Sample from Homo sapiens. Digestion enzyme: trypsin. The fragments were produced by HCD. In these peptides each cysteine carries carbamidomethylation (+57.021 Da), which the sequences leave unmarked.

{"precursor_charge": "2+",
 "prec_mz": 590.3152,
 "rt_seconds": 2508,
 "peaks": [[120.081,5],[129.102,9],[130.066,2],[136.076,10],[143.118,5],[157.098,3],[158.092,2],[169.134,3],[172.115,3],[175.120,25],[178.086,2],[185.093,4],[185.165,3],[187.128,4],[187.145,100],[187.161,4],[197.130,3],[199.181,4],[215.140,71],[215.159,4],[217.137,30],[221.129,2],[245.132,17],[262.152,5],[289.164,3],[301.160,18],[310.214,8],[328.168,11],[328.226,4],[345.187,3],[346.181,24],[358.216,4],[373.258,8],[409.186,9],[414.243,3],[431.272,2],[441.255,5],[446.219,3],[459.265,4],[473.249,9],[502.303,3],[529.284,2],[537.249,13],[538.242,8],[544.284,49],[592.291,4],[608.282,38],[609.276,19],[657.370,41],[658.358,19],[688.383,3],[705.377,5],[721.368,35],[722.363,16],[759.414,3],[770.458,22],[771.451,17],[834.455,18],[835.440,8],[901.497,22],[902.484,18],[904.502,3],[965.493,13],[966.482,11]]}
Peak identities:
- 175.12: y1 +R
- 262.15: y2 +S
- 409.19: y3 +M[Oxidation]
- 537.25: y4 +Q
- 608.28: y5 +A
- 721.37: y6 +L
- 834.46: y7 +L
- 965.49: y8 +M
- 215.14: b2 +TL
- 346.18: b3 +M
- 459.27: b4 +L
- 771.45: b7 +LAQ
- 158.09: y1-NH3
- 345.19: y3-CH4SO
- 473.25: y4-CH4SO
- 544.28: y5-CH4SO
- 657.37: y6-CH4SO
- 770.46: y7-CH4SO
- 901.50: y8-CH4SO
- 197.13: b2-H2O
- 328.17: b3-H2O
- 441.26: b4-H2O
- 187.15: a2
- 431.27: a4
- 217.14: int(LM-CO)
- 245.13: int(LM)
- 358.22: int(LML)
Suggested sequence: TLMLLAQM[Oxidation]SR, probability 99%
Chemical formula: C49H90N14O15S2; Precursor error: +0.6 ppm; Share of listed intensity explained: 71%; From protein: Interferon alpha-1/13 (IFNA1, P01562); Position in protein: 37-46; Organism: Homo sapiens; Neutral mass: 1178.616 Da; Stretches of unproven order: T1-L2